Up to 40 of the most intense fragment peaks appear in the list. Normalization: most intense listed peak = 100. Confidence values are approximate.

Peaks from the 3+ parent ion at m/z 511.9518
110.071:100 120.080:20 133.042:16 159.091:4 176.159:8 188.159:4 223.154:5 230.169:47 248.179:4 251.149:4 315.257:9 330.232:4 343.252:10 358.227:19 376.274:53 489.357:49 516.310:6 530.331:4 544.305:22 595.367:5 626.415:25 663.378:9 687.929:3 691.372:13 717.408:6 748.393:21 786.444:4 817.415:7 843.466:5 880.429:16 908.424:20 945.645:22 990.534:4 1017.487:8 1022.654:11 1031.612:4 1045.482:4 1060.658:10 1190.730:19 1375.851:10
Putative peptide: (+229.16)-QWFGC(+57.02)HLK(+229.16)
Probability: 0.99
Formula: C66[13C]8H110N16[15N]2O15S
Share of listed intensity explained: 78%
Bond coverage: 7 of 7
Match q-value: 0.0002
Protein match: Xaa-Pro dipeptidyl-peptidase C-terminal domain-containing protein (NEMVEDRAFT_v1g136834, A7SXL0)
Precursor neutral mass: 1532.834 Da
Stretches of unproven order: none
Fragment matches: imm. H 110.071; y1 376.274; y2 489.357; tag ion 230.169; y3 626.415; b2 544.305; b4 748.393; imm. F 120.080; b5 908.424; b1 358.227; a5 880.429; imm. C(cam) 133.042; b3 691.372; a3 663.378; a6 1017.487; a2 516.310; int. HL-CO 223.154; y5 843.466; imm. W 159.091; a1 330.232; y4 786.444; b6 1045.482; y6 990.534; int. HL 251.149

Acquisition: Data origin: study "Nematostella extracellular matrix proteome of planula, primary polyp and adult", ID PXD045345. Sample species: Nematostella vectensis. The sample: material: decellularized mesoglea (extracellular matrix). Digestion: trypsin. The mass spectrometer was Q Exactive.